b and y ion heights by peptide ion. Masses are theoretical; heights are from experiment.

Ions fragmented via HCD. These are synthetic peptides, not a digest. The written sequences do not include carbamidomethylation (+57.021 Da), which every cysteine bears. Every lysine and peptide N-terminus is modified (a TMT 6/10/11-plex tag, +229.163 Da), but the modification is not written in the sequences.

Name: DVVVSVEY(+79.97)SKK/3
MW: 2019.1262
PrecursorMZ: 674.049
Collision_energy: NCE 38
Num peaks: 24
345.20 100 b1
367.27 7 y2++
376.28 60 y1
410.79 18 y3++
444.27 83 b2
532.30 38 y4++
543.33 92 b3
596.82 17 y5++
646.36 26 y6++
689.87 62 y7++
729.43 33 b5
733.53 4 y2
739.41 47 y8++
788.94 30 y9++
820.57 12 y3
822.94 13 b10++
828.50 11 b6
838.48 22 y10++
957.55 16 b7
1063.60 4 y4
1192.64 6 y5
1200.58 3 b8
1291.71 2 y6
1378.74 8 y7

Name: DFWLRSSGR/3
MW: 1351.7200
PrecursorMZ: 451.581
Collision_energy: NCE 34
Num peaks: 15
175.12 12 y1
232.14 2 y2
281.66 5 y5++
319.17 7 y3
338.20 5 y6++
345.20 43 b1
406.20 45 y4
431.24 5 y7++
474.27 12 b5++
492.27 40 b2
504.77 100 y8++
561.30 5 b7++
589.81 17 b8++
678.34 31 b3
791.43 5 b4

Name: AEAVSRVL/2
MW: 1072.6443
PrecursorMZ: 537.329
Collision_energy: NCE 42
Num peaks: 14
132.10 10 y1
231.17 20 y2
301.21 25 b1
387.27 7 y3
422.25 62 b6++
430.25 47 b2
471.78 9 b7++
474.30 10 y4
501.29 100 b3
573.37 8 y5
600.36 59 b4
644.41 25 y6
687.39 20 b5
773.45 11 y7

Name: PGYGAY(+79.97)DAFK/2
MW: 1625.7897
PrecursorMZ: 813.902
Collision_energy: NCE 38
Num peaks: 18
327.22 3 b1
376.28 87 y1
384.24 45 b2
523.34 35 y2
547.31 54 b3
594.38 100 y3
604.33 24 b4
675.37 24 b5
709.41 17 y4
918.40 9 b6
952.44 10 y5
1023.47 8 y6
1033.42 52 b7
1080.50 27 y7
1104.46 12 b8
1243.56 9 y8
1251.53 11 b9
1300.58 9 y9